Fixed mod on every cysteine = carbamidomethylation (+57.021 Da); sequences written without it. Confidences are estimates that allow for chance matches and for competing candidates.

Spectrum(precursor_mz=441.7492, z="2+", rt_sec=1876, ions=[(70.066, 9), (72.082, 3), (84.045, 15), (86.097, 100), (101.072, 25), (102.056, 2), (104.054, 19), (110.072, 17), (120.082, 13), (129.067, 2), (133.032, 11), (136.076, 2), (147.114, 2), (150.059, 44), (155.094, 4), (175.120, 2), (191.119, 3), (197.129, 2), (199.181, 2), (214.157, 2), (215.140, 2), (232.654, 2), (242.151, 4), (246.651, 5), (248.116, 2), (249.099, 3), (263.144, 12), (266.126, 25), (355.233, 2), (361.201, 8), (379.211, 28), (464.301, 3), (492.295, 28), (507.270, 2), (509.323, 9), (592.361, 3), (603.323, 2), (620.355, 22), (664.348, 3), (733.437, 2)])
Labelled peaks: y1+ = 150.059 | y2+ = 263.144 | b2+ = 266.126 | b3+ = 379.211 | b4+ = 492.295 | b4++ = 246.651 | b5+ = 620.355 | b6+ = 733.437 | b2-H2O+ = 248.116 | b2-NH3+ = 249.099 | b3-H2O+ = 361.201 | b5-NH3+ = 603.323 | a4+ = 464.301 | a5+ = 592.361 | internal QI-CO = 214.157 | internal QI = 242.151 | internal QIL = 355.233 | immonium Q-NH3 = 84.045 | immonium L/I = 86.097 | immonium Q = 101.072 | immonium M = 104.054 | immonium H = 110.072
Sequence: HQILQLM [95%]
Precursor error: +5.1 ppm | Cleavages seen: 5 of 6 | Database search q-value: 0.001 | Measured neutral mass: 881.484 Da | Cleavage: one end was not made by the enzyme | Order taken from the database: H1-Q2

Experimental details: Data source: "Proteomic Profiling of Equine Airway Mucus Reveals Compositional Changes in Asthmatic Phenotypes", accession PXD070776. The sample derives from Equus caballus. Recorded for this sample: material: airway mucus from bronchoalveolar lavage fluid; extract: Alcian Blue precipitated mucus pellet, FASP tryptic digest. The peptides result from digestion with trypsin. Acquisition: HCD on Q Exactive HF.